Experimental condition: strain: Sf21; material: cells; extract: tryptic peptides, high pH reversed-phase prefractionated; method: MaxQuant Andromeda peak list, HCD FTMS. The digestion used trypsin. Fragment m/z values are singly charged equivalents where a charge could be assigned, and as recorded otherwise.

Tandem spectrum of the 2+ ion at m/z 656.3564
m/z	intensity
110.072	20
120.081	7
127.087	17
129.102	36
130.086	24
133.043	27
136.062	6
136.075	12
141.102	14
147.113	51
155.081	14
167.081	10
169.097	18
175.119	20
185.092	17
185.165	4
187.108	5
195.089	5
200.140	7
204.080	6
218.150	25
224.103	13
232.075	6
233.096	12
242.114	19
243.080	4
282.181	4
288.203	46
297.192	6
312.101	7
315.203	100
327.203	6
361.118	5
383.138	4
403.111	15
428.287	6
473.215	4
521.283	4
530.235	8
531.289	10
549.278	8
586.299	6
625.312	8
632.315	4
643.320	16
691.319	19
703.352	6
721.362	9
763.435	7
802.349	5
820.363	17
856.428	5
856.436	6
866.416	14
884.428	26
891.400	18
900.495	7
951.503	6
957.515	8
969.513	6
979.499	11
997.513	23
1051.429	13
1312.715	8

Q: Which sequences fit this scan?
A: {"GPSLGHTAYIPAK": "firm, 99%"}

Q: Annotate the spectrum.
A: 110.07 is Imm-H; 127.09 is a2; 129.10 is y1-H2O; 130.09 is y1-NH3; 136.08 is Imm-Y; 141.10 is int. PA-CO; 147.11 is y1; 155.08 is b2; 167.08 is int. PS-H2O; 169.10 is int. PA; 185.09 is int. PS; 195.09 is int. GH; 200.14 is y2-H2O; 218.15 is y2; 224.10 is b3-H2O; 242.11 is b3; 282.18 is int. IPA; 297.19 is y3-H2O; 315.20 is y3; 428.29 is y4; 473.22 is int. HTAY; 521.28 is a6; 549.28 is b6; 632.32 is b7-H2O; 703.35 is b8-H2O; 721.36 is b8; 763.44 is y7; 856.43 is a9; 866.42 is b9-H2O; 884.43 is b9; 900.50 is y8; 957.52 is y9; 969.51 is a10; 979.50 is b10-H2O; 997.51 is b10

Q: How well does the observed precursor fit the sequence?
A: Theoretical m/z = 656.3564, thus error = 0.0 ppm.

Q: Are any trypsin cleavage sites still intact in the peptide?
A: Count: 0.

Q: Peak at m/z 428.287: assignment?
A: The ion y4 accounts for m/z 428.287: the last 4 residues (IPAK), charge 1+.